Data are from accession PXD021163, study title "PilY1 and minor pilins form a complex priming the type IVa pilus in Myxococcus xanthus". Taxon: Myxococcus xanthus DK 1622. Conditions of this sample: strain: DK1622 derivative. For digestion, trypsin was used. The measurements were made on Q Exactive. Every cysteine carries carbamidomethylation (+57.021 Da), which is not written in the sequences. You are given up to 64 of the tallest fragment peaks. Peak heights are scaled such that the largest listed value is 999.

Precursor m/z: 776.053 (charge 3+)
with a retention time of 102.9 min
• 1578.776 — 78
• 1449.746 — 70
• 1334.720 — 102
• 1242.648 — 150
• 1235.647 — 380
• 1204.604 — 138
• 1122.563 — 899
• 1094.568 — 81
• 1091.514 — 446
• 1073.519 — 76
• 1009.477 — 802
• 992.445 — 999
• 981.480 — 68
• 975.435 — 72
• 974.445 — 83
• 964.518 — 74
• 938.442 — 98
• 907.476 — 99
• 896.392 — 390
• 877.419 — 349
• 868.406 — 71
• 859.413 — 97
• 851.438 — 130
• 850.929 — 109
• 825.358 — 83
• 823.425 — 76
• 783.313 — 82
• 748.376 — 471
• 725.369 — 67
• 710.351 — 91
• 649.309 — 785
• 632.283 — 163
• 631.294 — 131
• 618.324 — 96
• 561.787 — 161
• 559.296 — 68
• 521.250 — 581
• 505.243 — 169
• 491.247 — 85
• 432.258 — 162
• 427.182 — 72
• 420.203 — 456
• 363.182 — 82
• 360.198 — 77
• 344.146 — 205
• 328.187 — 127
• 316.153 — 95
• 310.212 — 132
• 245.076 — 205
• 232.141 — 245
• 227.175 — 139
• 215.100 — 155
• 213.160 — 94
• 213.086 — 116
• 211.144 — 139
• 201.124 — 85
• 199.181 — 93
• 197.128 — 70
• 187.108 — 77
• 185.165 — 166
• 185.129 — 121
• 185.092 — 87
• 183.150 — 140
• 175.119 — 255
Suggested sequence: ALCDEHGLLLLVDEVQTGMGR [0.99]
Intensity explained: 81%; Measured neutral mass: 2325.137 Da; Stretches of unproven order: A1-L2, C3-G7
Peak annotations: y9 at 992.445 | b10 at 1122.563 | b9 at 1009.477 | y6 at 649.309 | y5 at 521.250 | y7 at 748.376 | y4 at 420.203 | y10 at 1091.514 | b8 at 896.392 | b11 at 1235.647 | y8 at 877.419 | y1 at 175.119 | y2 at 232.141 | internal-VDE at 344.146 | internal-DE at 245.076 | b9²⁺ at 505.243 | internal-LV-CO at 185.165 | y6-NH3 at 632.283 | b10²⁺ at 561.787 | internal-LL at 227.175 | y11 at 1204.604 | y6-H2O at 631.294 | internal-LVD at 328.187 | b2 at 185.129 | b12 at 1334.720 | y8-H2O at 859.413 | b11²⁺ at 618.324 | y6-H2O²⁺ at 316.153 | internal-LV at 213.160 | internal-LL-CO at 199.181 | y9-H2O at 974.445 | y3 at 363.182 | b7 at 783.313 | a10 at 1094.568 | b14 at 1578.776 | y10-H2O at 1073.519 | y9-NH3 at 975.435 | b13 at 1449.746 | a9 at 981.480 | b13²⁺ at 725.369